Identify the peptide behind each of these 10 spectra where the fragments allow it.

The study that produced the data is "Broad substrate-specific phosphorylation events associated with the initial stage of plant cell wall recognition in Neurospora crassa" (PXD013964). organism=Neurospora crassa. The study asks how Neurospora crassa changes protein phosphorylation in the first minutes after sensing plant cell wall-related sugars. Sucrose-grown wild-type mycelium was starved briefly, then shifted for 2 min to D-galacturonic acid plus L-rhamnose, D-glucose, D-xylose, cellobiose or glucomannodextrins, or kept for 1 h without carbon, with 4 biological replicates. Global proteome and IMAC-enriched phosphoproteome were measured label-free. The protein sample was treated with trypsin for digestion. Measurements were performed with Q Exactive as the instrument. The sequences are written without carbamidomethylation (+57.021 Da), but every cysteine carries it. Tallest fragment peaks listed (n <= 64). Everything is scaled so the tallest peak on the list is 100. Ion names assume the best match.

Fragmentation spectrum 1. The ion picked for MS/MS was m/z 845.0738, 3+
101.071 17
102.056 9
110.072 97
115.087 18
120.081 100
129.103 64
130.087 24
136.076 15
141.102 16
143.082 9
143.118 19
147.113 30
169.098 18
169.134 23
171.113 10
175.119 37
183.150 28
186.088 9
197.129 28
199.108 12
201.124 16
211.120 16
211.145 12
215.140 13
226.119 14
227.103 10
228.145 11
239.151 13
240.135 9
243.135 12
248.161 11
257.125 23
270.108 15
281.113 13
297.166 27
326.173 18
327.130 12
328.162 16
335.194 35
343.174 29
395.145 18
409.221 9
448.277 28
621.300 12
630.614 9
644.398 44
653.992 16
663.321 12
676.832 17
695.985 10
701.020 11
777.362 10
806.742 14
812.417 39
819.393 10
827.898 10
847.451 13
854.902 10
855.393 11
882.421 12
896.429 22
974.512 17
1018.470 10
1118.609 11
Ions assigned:
y1 +K: 147.113
y2 +T: 248.161
y3 +S: 335.194
y4 +I: 448.277
y6 +PV: 644.398
b2 +AR: 228.145
b3 +S[Phospho]: 395.145
y1-H2O: 129.103
y1-NH3: 130.087
b2-NH3: 211.120
b3-H3PO4: 297.166
b13-H3PO4(2+): 676.832
b16-H3PO4(2+): 827.898
b17-H3PO4(2+): 896.429
precursor-H3PO4(3+): 812.417
Imm-E: 102.056
Imm-H: 110.072
Interpretation: ARS[Phospho]PERLESTGADNSTHPVISTK
Reliability: probable, 85%
Lower-ranked matches: another sequence or form (unlikely, 15%)
Monoisotopic mass: 2532.1970 Da | Precursor error: +1.0 ppm | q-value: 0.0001 | Organism: Neurospora crassa | Measured neutral mass: 2532.200 Da

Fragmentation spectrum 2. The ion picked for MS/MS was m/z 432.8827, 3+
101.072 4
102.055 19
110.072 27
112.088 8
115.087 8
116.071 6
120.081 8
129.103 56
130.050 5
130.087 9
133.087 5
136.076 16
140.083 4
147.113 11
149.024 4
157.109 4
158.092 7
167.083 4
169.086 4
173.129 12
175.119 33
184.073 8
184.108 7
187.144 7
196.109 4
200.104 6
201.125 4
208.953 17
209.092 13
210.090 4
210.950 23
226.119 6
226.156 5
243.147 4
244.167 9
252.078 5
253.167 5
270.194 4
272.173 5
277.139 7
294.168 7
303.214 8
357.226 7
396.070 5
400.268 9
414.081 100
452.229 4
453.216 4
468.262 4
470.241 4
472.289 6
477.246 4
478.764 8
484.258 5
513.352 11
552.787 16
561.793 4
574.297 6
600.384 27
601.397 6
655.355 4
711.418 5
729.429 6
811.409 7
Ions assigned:
y1 +K: 147.113
y2 +P: 244.167
y3 +R: 400.268
y4 +L: 513.352
y5 +S: 600.384
y6 +E: 729.429
b2 +NK: 243.147
y1-H2O: 129.103
y1-NH3: 130.087
y2-H2O: 226.156
y6-H2O: 711.418
y9-H3PO4(2+): 478.764
b2-NH3: 226.119
b5-H3PO4: 470.241
a3: 272.173
Imm-E: 102.055
Imm-R-NH3: 112.088
Interpretation: NKGS[Phospho]TESLRPK
Reliability: likely, 75%
Lower-ranked matches: NKGST[Phospho]ESLRPK (unlikely, 25%)
The fragments leave the site open.
Organism: Neurospora crassa | Measured neutral mass: 1295.626 Da

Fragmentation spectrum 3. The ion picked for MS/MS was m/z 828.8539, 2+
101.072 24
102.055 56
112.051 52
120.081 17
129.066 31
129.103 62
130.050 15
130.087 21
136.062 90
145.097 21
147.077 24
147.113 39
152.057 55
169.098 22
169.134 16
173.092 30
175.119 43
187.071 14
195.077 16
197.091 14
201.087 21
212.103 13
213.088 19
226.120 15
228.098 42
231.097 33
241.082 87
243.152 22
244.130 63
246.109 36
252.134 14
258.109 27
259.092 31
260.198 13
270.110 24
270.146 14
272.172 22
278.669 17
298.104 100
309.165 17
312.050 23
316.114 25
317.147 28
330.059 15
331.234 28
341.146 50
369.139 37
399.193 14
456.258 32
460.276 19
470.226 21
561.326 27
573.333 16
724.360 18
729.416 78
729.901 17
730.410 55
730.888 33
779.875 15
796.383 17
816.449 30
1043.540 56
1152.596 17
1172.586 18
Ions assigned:
y1 +K: 147.113
y2 +L: 260.198
y3 +A: 331.234
y4 +E: 460.276
y5 +T: 561.326
y7 +PA: 729.416
y8 +S: 816.449
b2 +EE: 259.092
b3 +G: 316.114
y1-H2O: 129.103
y1-NH3: 130.087
y11-H3PO4: 1043.540
y12-H3PO4: 1172.586
b2-H2O: 241.082
b3-H2O: 298.104
b4-H2O: 369.139
a1: 102.055
a2: 231.097
precursor-H3PO4(2+): 779.875
internal-PAT-H2O: 252.134
internal-EGA: 258.109
internal-PAT: 270.146
internal-PATEA: 470.226
Interpretation: EEGAEGS[Phospho]TSPATEALK
Reliability: likely, 75%
Lower-ranked matches: EEGAEGST[Phospho]SPATEALK (unlikely, 15%)
The fragments leave the site open.
Organism: Neurospora crassa | Measured neutral mass: 1655.693 Da

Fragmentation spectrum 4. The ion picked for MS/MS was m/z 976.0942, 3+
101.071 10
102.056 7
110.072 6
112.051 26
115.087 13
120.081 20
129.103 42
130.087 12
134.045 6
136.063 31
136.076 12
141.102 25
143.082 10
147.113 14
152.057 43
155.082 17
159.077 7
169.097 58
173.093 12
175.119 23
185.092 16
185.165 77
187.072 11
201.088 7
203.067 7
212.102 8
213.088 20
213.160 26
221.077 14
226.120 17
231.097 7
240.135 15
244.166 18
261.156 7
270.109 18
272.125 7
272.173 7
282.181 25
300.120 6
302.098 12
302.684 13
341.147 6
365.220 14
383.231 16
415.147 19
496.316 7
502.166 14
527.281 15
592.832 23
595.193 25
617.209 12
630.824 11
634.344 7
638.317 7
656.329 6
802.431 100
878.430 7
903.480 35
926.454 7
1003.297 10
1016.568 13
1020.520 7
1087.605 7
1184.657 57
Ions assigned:
y1 +K: 147.113
y5: 634.344
y7 +PA: 802.431
y8 +T: 903.480
y9 +L: 1016.568
y10 +A: 1087.605
y11 +P: 1184.657
y11(2+): 592.832
b2 +LV: 213.160
y1-H2O: 129.103
y1-NH3: 130.087
a2: 185.165
internal-APA: 240.135
internal-PAL: 282.181
internal-DAD: 302.098
internal-PALT: 383.231
internal-PATEK: 527.281
internal-PATEKE: 656.329
Imm-E: 102.056
Interpretation: LVPDS[Phospho]DSDSDSDADATAPALTPATEKEK
Reliability: unlikely, 20%
Lower-ranked matches: LVPDSDS[Phospho]DSDSDADATAPALTPATEKEK (unlikely, 20%); LVPDSDSDSDSDADAT[Phospho]APALTPATEKEK (unlikely, 15%); LVPDSDSDS[Phospho]DSDADATAPALTPATEKEK (unlikely, 15%); another sequence or form (unlikely, 30%)
The fragments leave the site open.
Measured neutral mass: 2925.261 Da

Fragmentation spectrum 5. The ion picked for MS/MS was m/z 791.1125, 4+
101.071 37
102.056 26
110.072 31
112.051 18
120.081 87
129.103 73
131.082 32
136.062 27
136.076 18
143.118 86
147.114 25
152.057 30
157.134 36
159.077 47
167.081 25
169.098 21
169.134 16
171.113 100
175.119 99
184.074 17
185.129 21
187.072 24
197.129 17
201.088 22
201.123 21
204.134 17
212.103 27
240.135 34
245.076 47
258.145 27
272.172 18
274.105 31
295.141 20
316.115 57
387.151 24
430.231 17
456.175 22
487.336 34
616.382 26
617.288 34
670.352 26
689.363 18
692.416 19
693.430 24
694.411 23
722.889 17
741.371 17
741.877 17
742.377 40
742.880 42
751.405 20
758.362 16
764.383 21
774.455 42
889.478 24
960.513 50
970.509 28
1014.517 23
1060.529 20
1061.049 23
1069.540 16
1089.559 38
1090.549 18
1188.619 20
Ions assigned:
y1 +R: 175.119
y4 +AIK: 487.336
y5 +E: 616.382
y7 +SA: 774.455
y8 +D: 889.478
y9 +A: 960.513
y10 +E: 1089.559
y11 +V: 1188.619
y13(2+) +KQ: 722.889
b2 +VA: 171.113
b3 +S: 258.145
y18-H3PO4(2+): 970.509
b3-H2O: 240.135
a2: 143.118
internal-SAD: 274.105
internal-ADE: 316.115
internal-ADEA: 387.151
Imm-Q: 101.071
Imm-E: 102.056
Interpretation: VASADEAALES[Phospho]PTES[Phospho]VKQVEADSAEAIKR
Reliability: possible, 50%
Lower-ranked matches: VASADEAALES[Phospho]PT[Phospho]ESVKQVEADSAEAIKR (unlikely, 35%); another sequence or form (unlikely, 15%)
The fragments leave the site open.
Organism: Neurospora crassa | Measured neutral mass: 3160.421 Da

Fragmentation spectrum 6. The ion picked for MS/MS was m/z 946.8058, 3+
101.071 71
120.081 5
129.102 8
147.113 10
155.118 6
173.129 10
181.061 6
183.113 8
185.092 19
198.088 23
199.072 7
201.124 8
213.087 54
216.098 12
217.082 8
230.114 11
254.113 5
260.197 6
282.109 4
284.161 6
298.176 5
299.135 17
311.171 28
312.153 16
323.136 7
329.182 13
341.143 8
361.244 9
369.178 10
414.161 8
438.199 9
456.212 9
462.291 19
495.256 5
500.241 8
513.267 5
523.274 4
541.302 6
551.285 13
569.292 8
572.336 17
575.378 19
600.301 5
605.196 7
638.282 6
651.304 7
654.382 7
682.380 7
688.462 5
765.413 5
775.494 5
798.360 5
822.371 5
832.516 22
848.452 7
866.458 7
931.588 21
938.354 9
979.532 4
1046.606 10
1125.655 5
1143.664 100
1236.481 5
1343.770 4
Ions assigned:
y1 +K: 147.113
y2 +L: 260.197
y3 +T: 361.244
y4 +T: 462.291
y5 +L: 575.378
y6 +I: 688.462
y7 +S: 775.494
y8 +G: 832.516
y9 +V: 931.588
y10 +D: 1046.606
y11 +P: 1143.664
y11(2+): 572.336
y13 +SI: 1343.770
b2 +LS: 201.124
b3 +Q: 329.182
b5 +PS: 513.267
b6 +S: 600.301
y1-H2O: 129.102
y11-H2O: 1125.655
b2-H2O: 183.113
b3-H2O: 311.171
b3-NH3: 312.153
b5-H2O: 495.256
a2: 173.129
internal-PS: 185.092
internal-SQ-H2O: 198.088
internal-DT-H2O: 199.072
internal-PD: 213.087
internal-SQ: 216.098
internal-DT: 217.082
internal-TQ: 230.114
internal-SIP: 298.176
internal-PDVG: 369.178
internal-PDVGS: 456.212
internal-PDVGSI: 569.292
Imm-Q: 101.071
Interpretation: LSQPSSS[Phospho]PSSLDTQSIPDVGSILTTLK
Reliability: possible, 50%
Lower-ranked matches: LSQPSSSPS[Phospho]SLDTQSIPDVGSILTTLK (unlikely, 15%); LSQPSSSPSS[Phospho]LDTQSIPDVGSILTTLK (unlikely, 15%); LSQPSSSPSSLDT[Phospho]QSIPDVGSILTTLK (unlikely, 10%)
The fragments leave the site open.
Organism: Neurospora crassa | Measured neutral mass: 2837.396 Da

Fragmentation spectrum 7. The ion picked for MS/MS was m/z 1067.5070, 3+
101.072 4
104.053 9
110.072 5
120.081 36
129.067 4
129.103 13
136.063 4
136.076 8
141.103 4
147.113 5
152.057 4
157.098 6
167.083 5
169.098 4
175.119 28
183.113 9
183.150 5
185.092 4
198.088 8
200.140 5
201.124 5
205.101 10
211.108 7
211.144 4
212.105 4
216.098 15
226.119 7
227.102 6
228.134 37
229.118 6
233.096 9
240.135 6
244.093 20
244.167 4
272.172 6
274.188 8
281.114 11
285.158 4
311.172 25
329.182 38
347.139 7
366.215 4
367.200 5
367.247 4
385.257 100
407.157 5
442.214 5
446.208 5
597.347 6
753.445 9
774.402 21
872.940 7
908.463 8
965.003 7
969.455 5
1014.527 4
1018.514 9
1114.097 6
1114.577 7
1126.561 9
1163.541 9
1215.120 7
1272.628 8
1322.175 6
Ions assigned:
y1 +R: 175.119
y3 +PL: 385.257
y5 +PD: 597.347
y6 +R: 753.445
y14(2+): 774.402
b2 +IN: 228.134
b3 +T: 329.182
y3-H2O: 367.247
y17-H3PO4(2+): 872.940
y18-H3PO4(2+): 908.463
y19-H3PO4(2+): 965.003
y20-H3PO4(2+): 1014.527
y22-H3PO4(2+): 1114.097
y24-H3PO4(2+): 1215.120
y25-H3PO4(2+): 1272.628
y26-H3PO4(2+): 1322.175
b2-NH3: 211.108
b3-H2O: 311.172
b4-H2O: 442.214
a2: 200.140
internal-AG: 129.067
internal-PL-CO: 183.150
internal-NT-H2O: 198.088
internal-TM-CO: 205.101
internal-PL: 211.144
internal-NT: 216.098
internal-TM: 233.096
internal-NTM: 347.139
internal-NTMV: 446.208
Imm-Q: 101.072
Imm-M: 104.053
Interpretation: INTMVDSDAQVLAGAS[Phospho]PGNTPVNDRPDPLR
Reliability: confident, 98%
Monoisotopic mass: 3199.4969 Da | Precursor error: +0.7 ppm | Organism: Neurospora crassa | Measured neutral mass: 3199.499 Da

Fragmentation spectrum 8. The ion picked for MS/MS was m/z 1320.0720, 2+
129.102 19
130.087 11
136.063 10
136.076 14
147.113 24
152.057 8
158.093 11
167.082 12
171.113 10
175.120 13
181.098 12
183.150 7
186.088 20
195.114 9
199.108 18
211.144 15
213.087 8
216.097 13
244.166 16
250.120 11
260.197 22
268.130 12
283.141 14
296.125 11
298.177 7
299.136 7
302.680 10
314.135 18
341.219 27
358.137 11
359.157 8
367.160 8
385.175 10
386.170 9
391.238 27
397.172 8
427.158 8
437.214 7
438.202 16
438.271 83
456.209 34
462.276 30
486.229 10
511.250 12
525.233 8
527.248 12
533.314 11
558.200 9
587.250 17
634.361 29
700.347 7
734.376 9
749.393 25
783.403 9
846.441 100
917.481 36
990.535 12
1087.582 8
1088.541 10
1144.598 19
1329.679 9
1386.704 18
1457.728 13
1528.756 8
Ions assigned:
y1 +K: 147.113
y2 +L: 260.197
y3 +M: 391.238
y4 +A: 462.276
y5 +A: 533.314
y6 +T: 634.361
y7 +D: 749.393
y8 +P: 846.441
y9 +A: 917.481
y11 +GL: 1087.582
y12 +G: 1144.598
y14 +GQ: 1329.679
y15 +G: 1386.704
y16 +A: 1457.728
b2 +NA: 186.088
b4 +GD: 358.137
y1-H2O: 129.102
y1-NH3: 130.087
b6-H3PO4: 558.200
a2: 158.093
internal-GL: 171.113
internal-PT-H2O: 181.098
internal-PT: 199.108
internal-PD: 213.087
internal-PDT-H2O: 296.125
internal-PDT: 314.135
internal-TEQ: 359.157
internal-APDT: 385.175
internal-PTEQ: 456.209
internal-PTEQA: 527.248
internal-PDTAAM: 587.250
Interpretation: NAGDMS[Phospho]PTEQAAGGQGGLAPDTAAMLK
Reliability: probable, 90%
Lower-ranked matches: NAGDMSPT[Phospho]EQAAGGQGGLAPDTAAMLK (unlikely, 5%)
The fragments leave the site open.
Monoisotopic mass: 2638.1404 Da | Precursor error: -4.2 ppm | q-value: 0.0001 | Organism: Neurospora crassa | Measured neutral mass: 2638.129 Da

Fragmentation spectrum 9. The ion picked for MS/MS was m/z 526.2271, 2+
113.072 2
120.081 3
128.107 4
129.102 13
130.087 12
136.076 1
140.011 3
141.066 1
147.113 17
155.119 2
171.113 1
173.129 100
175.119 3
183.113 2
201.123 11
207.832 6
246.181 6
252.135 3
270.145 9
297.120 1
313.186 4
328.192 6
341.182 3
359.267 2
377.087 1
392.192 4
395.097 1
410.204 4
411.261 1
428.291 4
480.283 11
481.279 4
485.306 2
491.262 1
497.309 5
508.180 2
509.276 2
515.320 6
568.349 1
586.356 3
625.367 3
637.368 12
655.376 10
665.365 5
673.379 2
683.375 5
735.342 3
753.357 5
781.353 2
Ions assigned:
y1 +K: 147.113
y2 +V: 246.181
y3 +L: 359.267
b2 +SL: 201.123
y1-H2O: 129.102
y1-NH3: 130.087
y4-H3PO4: 428.291
y5-H3PO4: 515.320
y6-H3PO4: 586.356
y7-H3PO4: 753.357
b2-H2O: 183.113
b3-H3PO4: 270.145
b4-H3PO4: 341.182
b5-H2O: 508.180
a2: 173.129
Interpretation: SLS[Phospho]ASS[Phospho]LVK
Reliability: possible, 50%
Lower-ranked matches: SLS[Phospho]AS[Phospho]SLVK (possible, 40%)
The fragments leave the site open.
Organism: Neurospora crassa | Measured neutral mass: 1050.440 Da

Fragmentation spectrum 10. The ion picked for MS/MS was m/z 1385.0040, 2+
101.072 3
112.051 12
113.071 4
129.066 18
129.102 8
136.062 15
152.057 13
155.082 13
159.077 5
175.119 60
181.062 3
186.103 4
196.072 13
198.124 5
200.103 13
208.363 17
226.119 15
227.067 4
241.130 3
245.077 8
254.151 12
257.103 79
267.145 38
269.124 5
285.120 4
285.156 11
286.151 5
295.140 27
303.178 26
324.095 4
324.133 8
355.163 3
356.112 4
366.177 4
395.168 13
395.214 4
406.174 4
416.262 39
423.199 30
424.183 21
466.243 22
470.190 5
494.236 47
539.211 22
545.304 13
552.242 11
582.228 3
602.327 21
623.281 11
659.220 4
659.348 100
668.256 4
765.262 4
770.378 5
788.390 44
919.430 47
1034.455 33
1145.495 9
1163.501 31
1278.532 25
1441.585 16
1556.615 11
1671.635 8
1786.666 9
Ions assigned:
y1 +R: 175.119
y2 +Q: 303.178
y3 +L: 416.262
y4 +E: 545.304
y5 +G: 602.327
y6 +G: 659.348
y7 +E: 788.390
y8 +M: 919.430
y9 +D: 1034.455
y10 +E: 1163.501
y11 +D: 1278.532
y12 +Y: 1441.585
y13 +D: 1556.615
y14 +D: 1671.635
y15 +D: 1786.666
b2 +GA: 129.066
b3 +A: 200.103
y2-NH3: 286.151
y7-H2O: 770.378
y10-H2O: 1145.495
b4-H2O: 269.124
a2: 101.072
internal-AS: 159.077
internal-ED-H2O: 227.067
internal-ED: 245.077
internal-S[Phospho]GV: 324.095
Interpretation: GAASS[Phospho]GVEDEDDDYDEDMEGGELQR
Reliability: possible, 60%
Lower-ranked matches: GAAS[Phospho]SGVEDEDDDYDEDMEGGELQR (unlikely, 35%)
The fragments leave the site open.
Organism: Neurospora crassa | Measured neutral mass: 2767.993 Da